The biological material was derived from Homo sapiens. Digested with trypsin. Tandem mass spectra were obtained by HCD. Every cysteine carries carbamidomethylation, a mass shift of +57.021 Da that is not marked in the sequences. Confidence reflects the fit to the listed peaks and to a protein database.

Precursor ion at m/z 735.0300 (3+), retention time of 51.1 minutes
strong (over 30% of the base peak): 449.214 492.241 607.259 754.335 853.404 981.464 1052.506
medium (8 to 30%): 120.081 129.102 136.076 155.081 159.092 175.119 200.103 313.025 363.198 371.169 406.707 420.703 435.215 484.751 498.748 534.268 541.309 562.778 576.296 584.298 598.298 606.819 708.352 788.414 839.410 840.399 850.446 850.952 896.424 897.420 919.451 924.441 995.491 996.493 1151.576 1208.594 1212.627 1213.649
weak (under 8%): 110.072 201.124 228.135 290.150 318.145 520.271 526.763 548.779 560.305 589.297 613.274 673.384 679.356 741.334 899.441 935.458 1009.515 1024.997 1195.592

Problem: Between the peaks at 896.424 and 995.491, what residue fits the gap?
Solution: The gap comes to 99.067. The residue that fits is valine (V), residue mass 99.068.

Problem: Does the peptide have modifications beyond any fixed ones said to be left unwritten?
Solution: Modified: yes (acetylation on the N-terminus).

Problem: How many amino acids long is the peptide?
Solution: The peptide has 21 residues.

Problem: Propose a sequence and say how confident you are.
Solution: (+42.01)-LPGYASHQVGVAGAVFDESTR, 99%

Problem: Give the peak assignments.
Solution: y1 = 175.119; y3 = 363.198; y4 = 492.241; y6 = 754.335; y7 = 853.404; y8 = 924.441; y9 = 981.464; y12 = 1208.594; b8 = 896.424; b9 = 995.491; b10 = 1052.506; b10++ = 526.763; b11 = 1151.576; b11++ = 576.296; int PG = 155.081; int AGA = 200.103; int QV = 228.135; int PGY = 318.145; int PGYASH = 613.274; immonium H = 110.072; immonium F = 120.081; immonium Y = 136.076

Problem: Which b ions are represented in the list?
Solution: b8, b9, b10 and b11.

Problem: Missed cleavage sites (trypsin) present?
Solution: Count: 0.

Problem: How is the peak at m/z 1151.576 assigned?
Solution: At m/z 1151.576: b11, corresponding to the first 11 residues (LPGYASHQVGV), charge 1+.

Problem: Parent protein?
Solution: Nucleoside diphosphate-linked moiety X motif 6 (NUDT6, P53370), residues 136 to 156.